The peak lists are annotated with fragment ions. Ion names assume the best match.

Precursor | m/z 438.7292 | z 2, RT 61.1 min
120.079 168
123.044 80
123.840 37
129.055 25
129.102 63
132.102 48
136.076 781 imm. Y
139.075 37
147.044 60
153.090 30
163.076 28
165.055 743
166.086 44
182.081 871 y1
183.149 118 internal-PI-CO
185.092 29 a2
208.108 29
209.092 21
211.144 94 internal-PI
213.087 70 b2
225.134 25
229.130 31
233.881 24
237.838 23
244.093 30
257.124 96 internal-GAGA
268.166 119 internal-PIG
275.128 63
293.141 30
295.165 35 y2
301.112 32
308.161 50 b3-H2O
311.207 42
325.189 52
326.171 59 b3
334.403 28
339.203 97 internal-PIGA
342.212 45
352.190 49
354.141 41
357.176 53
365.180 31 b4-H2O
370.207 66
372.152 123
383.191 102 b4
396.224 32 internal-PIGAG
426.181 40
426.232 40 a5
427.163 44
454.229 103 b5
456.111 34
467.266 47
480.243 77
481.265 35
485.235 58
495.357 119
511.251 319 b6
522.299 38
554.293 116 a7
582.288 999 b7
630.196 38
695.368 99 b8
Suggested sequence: DPIGAGALY
Assignment confidence: firm
Mods: none
Calculated mass: 875.4389 Da
Error: +5.7 ppm
Share of listed intensity explained: 61%
Bonds covered: 7 of 8
Protein match: NADH-ubiquinone oxidoreductase chain 6 (MT-ND6, P03923)
Protein positions: 138-146
Observed mass: 875.444 Da
Order taken from the database: D1-P2

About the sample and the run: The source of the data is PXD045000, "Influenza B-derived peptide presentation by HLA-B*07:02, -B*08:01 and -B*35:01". The sample derives from Homo sapiens. Sample conditions: strain: C1R.B*35:01; material: B-lymphoblastoid cells; genotype: transfected with HLA-B*35:01; treatment: uninfected; extract: HLA class I peptides immunopurified with W6/32 antibody; fraction: pool 7. Undigested sample; no protease applied. MS used: Q Exactive.